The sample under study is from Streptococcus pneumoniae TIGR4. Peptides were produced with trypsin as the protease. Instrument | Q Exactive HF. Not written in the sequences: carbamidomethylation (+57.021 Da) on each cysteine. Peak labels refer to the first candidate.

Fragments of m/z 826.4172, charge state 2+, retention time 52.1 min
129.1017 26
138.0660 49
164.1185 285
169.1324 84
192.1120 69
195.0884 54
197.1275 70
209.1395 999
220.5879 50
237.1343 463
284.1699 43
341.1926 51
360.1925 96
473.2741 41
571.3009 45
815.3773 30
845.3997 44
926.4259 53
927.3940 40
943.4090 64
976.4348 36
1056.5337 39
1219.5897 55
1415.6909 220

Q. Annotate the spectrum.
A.
mz,ion
129.10,y1-H2O
169.13,int. VP-CO
195.09,int. GH
197.13,int. VP
209.14,a2
237.13,b2
284.17,y2
341.19,y3
360.19,int. PVY
473.27,int. PVYI
571.30,y5
815.38,y7
1056.53,y9
1219.59,y10
1415.69,y12

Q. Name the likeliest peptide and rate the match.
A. HVPVYIQEDMVGHK (99%)

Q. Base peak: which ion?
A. The peak at m/z 209.1395 is the ion a2, which here means the first 2 residues (HV), charge 1+, minus CO.